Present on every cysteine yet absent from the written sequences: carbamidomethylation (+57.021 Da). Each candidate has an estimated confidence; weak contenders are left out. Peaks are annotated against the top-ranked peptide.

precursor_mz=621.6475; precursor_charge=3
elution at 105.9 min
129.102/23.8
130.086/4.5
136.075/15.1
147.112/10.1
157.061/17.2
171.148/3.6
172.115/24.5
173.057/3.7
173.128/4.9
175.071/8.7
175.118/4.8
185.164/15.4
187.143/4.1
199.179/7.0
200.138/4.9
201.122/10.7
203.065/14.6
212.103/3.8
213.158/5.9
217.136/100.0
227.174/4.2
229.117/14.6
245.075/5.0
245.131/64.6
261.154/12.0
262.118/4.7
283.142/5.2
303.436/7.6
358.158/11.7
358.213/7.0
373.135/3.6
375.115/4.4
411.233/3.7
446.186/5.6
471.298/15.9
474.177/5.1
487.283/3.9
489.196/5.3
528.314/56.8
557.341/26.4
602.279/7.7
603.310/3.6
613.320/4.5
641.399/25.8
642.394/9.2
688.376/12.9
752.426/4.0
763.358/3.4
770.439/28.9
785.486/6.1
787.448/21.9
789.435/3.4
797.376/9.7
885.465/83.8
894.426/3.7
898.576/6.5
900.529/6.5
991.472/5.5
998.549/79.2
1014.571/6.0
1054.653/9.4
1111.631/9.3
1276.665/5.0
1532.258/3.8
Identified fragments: y1-H2O 129.102, y1-NH3 130.086, y1 147.112, a2 175.071, b2 203.065, b4 375.115, a5 446.186, b5 474.177, y5 557.341, y6 688.376, y7 787.448, y8 900.529, y9 1014.571, y11 1276.665
Likeliest peptide: SDDGVLDFNIVMPNAKK
Probability: 0.90
PTMs: none; Calculated monoisotopic mass: 1861.9244 Da; Explained intensity: 17%; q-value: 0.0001; Source protein: Organic hydroperoxide resistance reductase B (BATR1942_04270, A0ABM5LV27); Precursor neutral mass: 1861.921 Da; Order not fixed by the main ion series: S1-D2, D3-G4, D7-F8, P13-K16

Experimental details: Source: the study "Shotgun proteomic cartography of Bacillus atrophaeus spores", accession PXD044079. Source species: Bacillus atrophaeus ATCC 9372. Experimental condition: strain: ATCC 9372; material: spores; extract: SDS-PAGE single band, trypsin digest. Protease for the digest: trypsin. Acquisition instrument: Q Exactive HF.